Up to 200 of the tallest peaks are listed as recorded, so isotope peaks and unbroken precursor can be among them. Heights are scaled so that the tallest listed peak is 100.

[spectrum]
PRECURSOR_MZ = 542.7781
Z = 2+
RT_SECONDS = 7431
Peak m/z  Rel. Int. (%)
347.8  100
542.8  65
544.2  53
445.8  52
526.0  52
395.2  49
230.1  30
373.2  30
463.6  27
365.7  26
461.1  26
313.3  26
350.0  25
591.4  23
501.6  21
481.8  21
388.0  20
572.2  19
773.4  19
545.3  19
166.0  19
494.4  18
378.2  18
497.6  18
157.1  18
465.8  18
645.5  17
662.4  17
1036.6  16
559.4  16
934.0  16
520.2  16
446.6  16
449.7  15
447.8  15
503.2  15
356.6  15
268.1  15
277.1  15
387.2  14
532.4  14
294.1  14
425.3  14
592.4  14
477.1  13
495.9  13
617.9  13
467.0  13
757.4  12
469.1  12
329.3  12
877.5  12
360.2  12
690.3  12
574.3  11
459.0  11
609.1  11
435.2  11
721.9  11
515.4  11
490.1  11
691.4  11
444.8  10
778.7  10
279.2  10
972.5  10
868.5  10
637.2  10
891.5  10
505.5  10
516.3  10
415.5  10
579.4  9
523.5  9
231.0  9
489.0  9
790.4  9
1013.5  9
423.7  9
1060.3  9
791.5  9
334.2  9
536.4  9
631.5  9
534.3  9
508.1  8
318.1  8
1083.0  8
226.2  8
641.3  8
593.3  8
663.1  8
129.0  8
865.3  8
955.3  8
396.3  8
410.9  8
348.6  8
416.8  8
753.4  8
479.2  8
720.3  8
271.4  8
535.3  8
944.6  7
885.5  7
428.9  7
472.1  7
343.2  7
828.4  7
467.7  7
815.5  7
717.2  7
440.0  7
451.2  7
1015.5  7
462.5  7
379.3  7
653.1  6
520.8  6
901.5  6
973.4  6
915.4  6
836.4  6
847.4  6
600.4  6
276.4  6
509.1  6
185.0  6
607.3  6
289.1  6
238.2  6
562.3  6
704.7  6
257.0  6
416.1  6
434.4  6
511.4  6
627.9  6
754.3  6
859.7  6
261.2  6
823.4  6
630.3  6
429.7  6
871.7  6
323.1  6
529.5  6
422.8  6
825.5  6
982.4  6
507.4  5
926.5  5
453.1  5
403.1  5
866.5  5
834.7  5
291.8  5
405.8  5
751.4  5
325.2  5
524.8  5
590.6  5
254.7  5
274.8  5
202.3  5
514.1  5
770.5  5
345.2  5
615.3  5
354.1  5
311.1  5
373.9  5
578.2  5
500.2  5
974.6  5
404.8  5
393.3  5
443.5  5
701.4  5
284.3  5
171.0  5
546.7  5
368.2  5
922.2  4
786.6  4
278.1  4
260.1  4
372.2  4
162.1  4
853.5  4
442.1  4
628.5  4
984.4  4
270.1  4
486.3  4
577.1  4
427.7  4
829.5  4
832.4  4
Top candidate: ALQMFVTQF [90%]
Elemental formula: C51H77N11O13S
Precursor error: -0.6 ppm
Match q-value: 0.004
From protein: Protein moonraker (KIAA0753, Q2KHM9)
Protein's organism: Homo sapiens
Observed mass: 1083.542 Da
Peptide ends: one end was not made by the enzyme
What each peak is: 166.0 (y_1); 294.1 (y_2); 395.2 (y_3); 494.4 (y_4); 641.3 (y_5); 313.3 (b_3); 591.4 (b_5); 378.2 (y_3-NH3); 901.5 (b_8-H2O); 379.3 (y_3-NH3 isotope); 396.3 (y_3 isotope)

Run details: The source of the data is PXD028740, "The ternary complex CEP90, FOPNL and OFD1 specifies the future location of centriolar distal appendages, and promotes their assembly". Species sampled: Homo sapiens. The enzyme used for digestion was trypsin. Setup: Orbitrap Fusion, CID. Fragments were measured at unit resolution, so match them within 0.5 m/z.